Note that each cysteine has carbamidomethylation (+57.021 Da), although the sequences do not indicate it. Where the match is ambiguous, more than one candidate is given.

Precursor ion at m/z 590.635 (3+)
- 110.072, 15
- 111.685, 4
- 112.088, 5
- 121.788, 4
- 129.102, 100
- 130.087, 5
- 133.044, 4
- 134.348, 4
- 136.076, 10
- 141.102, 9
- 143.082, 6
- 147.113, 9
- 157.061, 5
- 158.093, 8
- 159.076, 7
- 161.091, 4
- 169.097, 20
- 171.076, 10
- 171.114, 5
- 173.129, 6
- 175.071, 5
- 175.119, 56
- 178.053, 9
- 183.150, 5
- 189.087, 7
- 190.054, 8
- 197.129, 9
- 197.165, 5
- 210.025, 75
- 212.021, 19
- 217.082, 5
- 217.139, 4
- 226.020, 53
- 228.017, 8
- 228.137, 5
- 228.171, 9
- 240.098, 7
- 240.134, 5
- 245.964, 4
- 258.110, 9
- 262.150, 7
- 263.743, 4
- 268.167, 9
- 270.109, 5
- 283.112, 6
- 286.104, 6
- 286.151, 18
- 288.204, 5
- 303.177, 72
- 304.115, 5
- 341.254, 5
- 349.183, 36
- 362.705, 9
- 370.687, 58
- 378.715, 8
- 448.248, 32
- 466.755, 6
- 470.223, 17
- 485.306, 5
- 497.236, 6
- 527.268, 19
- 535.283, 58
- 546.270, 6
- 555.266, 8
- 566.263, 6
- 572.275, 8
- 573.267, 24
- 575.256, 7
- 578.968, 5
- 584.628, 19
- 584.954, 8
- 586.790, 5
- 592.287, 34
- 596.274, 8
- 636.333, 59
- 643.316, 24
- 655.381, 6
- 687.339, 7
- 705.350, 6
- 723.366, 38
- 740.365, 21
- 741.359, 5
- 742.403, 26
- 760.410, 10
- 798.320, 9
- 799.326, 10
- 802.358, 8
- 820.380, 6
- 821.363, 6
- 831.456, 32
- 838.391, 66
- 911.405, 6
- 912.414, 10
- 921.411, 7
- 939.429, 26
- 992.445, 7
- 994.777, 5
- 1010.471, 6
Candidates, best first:
#1 KVLGSSTSATN(+0.98)STSVSSR 99%
Modifications: deamidation on N11 | Molecular formula: C70H124N22O31 | Intensity explained: 39%
Peak assignments: y1 (175.119); y2 (262.150); y3 (349.183); y4 (448.248); y5 (535.283); y6 (636.333); y7 (723.366); y8 (838.391); y9 (939.429); y9^2+ (470.223); y10 (1010.471); b2 (228.171); b3 (341.254); b5 (485.306); b8 (760.410); b9 (831.456); b10^2+ (466.755); y1-NH3 (158.093); y7-H2O (705.350); y8-H2O (820.380); y8-NH3 (821.363); y9-H2O (921.411); y10-NH3^2+ (497.236); b7-H2O (655.381); b8-H2O (742.403); parent-H2O^3+ (584.628); parent-NH3^3+ (584.954); TN(+0.98)S-H2O internal (286.104); TN(+0.98)S internal (304.115); Imm-R-NH3 (112.088)

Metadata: The specimen is from Homo sapiens. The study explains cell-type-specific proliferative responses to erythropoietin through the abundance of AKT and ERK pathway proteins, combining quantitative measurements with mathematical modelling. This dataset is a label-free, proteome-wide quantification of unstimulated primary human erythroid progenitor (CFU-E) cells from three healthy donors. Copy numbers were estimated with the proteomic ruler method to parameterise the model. Sample details: strain: primary erythroid progenitor (CFU-E) cells; material: whole cell lysate; clinical group: healthy donor; treatment: unstimulated, growth factor deprived; method: label-free LC-MS/MS, Q Exactive. The proteins had been digested by trypsin. The technique used to fragment the peptides was HCD.